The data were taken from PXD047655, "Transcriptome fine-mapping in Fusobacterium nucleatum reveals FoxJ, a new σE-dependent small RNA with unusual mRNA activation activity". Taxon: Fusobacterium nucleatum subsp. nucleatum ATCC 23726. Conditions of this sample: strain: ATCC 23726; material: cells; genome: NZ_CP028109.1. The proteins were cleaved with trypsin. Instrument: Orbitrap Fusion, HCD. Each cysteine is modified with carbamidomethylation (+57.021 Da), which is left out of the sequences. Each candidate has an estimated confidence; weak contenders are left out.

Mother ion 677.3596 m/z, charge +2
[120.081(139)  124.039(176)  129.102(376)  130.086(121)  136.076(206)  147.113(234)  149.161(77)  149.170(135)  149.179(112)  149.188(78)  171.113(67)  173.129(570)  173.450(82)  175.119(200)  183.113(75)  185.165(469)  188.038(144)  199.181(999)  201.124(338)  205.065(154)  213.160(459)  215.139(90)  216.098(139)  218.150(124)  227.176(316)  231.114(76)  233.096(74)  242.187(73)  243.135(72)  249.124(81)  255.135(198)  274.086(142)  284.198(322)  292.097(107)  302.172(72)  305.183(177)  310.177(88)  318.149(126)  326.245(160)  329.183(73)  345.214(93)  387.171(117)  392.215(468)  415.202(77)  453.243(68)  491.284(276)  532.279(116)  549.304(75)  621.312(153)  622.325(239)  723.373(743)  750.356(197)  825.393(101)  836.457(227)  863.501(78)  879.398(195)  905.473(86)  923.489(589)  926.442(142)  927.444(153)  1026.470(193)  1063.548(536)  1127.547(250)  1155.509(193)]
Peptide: LLGM[+15.9949]SITMVSSAK
Assignment confidence: firm, 99%
Alternatives: none in contention
Modifications: oxidation on M4; Molecular formula: C57H104N14O19S2; Precursor error: +0.2 ppm; Intensity explained: 56%; Cleavages seen: 11 of 12; Protein match: Large ribosomal subunit protein uL5 (rplE, Q8RIG8)
Assignments:
* 199.18 = a2
* 723.37 = y7
* 923.49 = y9
* 1063.55 = y11-CH4SO
* 392.22 = y4
* 129.10 = y1-H2O
* 201.12 = y2-NH3
* 284.20 = b3
* 227.18 = b2
* 491.28 = y5
* 1127.55 = y11
* 622.33 = y6
* 147.11 = y1
* 836.46 = y8
* 305.18 = y3
* 205.07 = internal-GM[+15.9949]
* 274.09 = internal-GM[+15.9949]S-H2O
* 318.15 = internal-LGM[+15.9949]
* 218.15 = y2
* 130.09 = y1-NH3
* 292.10 = internal-GM[+15.9949]S
* 215.14 = internal-IT
* 905.47 = y9-H2O
* 233.10 = internal-TM
* 302.17 = internal-SIT
* 453.24 = y9-H2O++
* 171.11 = internal-LG